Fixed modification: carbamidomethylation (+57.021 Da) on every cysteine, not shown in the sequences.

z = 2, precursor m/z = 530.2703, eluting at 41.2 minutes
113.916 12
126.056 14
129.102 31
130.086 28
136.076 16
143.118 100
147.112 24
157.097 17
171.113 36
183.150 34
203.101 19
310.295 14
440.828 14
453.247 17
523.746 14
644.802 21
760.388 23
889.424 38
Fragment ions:
| m/z | ion |
|---|---|
| 147.112 | y1 |
| 760.388 | y7 |
| 889.424 | y8 |
| 171.113 | b2 |
| 129.102 | y1-H2O |
| 130.086 | y1-NH3 |
| 143.118 | a2 |
Putative peptide: AVEANEAEVK - 90%
Molecular formula: C44H74N12O18
Calculated mass: 1058.5244 Da
Precursor error: +1.5 ppm
Matched intensity: 60%
From protein: Uncharacterized protein (LOC112275526, A0A7I4CH93)
Residues: 1154-1163
Measured neutral mass: 1058.526 Da
Residues whose order the peaks leave open: A1-V2, A4-V9

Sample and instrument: Taxonomy: Physcomitrium patens. Experimental condition: material: protonema; treatment: high light; time: 1 h; mixed genotypes: wild type background (plastid roGFP2 sensor line) and gr1 knockout. Peptides were generated by digestion with trypsin. Measured on Q Exactive (HCD).